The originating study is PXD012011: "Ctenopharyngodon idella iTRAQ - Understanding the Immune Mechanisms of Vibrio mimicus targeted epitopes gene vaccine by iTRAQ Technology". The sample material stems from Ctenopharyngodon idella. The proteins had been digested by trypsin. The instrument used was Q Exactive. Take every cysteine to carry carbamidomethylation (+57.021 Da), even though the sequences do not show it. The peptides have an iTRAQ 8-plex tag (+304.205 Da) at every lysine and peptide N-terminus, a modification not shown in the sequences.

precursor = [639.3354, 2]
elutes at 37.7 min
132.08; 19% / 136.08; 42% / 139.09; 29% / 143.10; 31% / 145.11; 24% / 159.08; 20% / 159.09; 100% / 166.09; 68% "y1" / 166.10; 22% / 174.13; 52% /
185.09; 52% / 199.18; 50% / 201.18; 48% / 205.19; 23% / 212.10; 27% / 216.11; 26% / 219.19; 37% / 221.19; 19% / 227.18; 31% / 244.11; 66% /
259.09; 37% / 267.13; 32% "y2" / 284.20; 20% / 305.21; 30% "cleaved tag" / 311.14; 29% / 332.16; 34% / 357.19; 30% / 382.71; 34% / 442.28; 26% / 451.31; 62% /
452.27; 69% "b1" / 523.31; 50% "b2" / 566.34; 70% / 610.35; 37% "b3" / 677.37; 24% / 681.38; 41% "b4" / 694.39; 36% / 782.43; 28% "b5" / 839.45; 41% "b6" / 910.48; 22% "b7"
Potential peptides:
1) FASATGATTF	99%
Mods: only the fixed ones; Chemical formula: C51[13C]7H88N13[15N]O18; Monoisotopic mass: 1276.6606 Da; Precursor error: -3.4 ppm; Protein: Small ribosomal subunit protein uS2 (LAMR1, R4L845); Precursor neutral mass: 1276.656 Da; Cleavage: one end was not made by the enzyme